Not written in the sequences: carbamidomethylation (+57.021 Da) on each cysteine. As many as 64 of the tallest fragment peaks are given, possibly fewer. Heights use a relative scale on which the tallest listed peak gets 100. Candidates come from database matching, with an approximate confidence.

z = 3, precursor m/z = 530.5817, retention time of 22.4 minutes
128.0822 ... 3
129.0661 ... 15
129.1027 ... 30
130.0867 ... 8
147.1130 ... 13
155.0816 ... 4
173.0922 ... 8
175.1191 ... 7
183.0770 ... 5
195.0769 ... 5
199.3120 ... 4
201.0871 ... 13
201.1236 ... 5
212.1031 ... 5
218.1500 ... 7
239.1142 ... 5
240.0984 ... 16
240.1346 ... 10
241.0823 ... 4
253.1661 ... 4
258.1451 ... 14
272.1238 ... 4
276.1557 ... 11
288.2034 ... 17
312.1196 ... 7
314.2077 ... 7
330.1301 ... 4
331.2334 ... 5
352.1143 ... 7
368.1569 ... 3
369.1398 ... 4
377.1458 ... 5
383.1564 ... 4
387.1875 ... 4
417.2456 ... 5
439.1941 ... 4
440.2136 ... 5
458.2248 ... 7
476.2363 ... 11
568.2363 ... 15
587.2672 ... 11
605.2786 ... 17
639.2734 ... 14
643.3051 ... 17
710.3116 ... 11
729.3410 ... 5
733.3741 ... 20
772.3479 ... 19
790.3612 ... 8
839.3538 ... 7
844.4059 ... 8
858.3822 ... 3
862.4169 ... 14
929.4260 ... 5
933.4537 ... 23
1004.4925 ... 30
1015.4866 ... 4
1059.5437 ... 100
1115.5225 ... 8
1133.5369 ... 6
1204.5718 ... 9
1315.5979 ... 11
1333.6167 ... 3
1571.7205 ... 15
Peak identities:
m/z 147.11: y1
m/z 276.16: y2
m/z 476.24: y4
m/z 605.28: y5
m/z 733.37: y6
m/z 862.42: y7
m/z 933.45: y8
m/z 1004.49: y9
m/z 1133.54: y10
m/z 1204.57: y11
m/z 1333.62: y12
m/z 129.10: y1-H2O
m/z 130.09: y1-NH3
m/z 258.15: y2-H2O
m/z 387.19: y3-H2O
m/z 458.22: y4-H2O
m/z 587.27: y5-H2O
m/z 844.41: y7-H2O
m/z 1115.52: y10-H2O
m/z 1315.60: y12-H2O
m/z 239.11: b2-H2O
m/z 240.10: b2-NH3
m/z 368.16: b3-H2O
m/z 369.14: b3-NH3
m/z 439.19: b4-H2O
m/z 568.24: b5-H2O
m/z 639.27: b6-H2O
m/z 710.31: b7-H2O
m/z 839.35: b8-H2O
m/z 173.09: int EA-CO
m/z 183.08: int EA-H2O
m/z 201.09: int EA
m/z 272.12: int AEA
m/z 312.12: int EAE-H2O
m/z 330.13: int EAE
Possible sequences:
- QQEAEAAEKEAEEK 0.99
PTMs: none
Molecular formula: C64H104N18O29
Calculated monoisotopic mass: 1588.7217 Da
Error: +1.0 ppm
Share of listed intensity explained: 56%
Backbone bonds with an ion: 11 of 13
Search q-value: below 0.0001
From protein: P83100 family protein (TPHV1_40016, A0A0B7GVL0)
Position in protein: 311-324
Observed mass: 1588.723 Da
Likely co-fragmented peptide: LREEDELR, 2+, precursor 530.28. Ions: y1 175.12, y2 288.20, y3 417.25, b5 643.31, b6 772.35, y6 790.36

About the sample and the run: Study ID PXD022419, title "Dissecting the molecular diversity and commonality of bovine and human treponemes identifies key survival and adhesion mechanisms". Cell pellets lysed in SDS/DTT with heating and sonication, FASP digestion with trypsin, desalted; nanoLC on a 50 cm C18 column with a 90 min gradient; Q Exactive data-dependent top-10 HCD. Experimental condition: organism: Treponema phagedenis; material: cell pellet. Protein digestion was performed with trypsin. Data were collected on Q Exactive.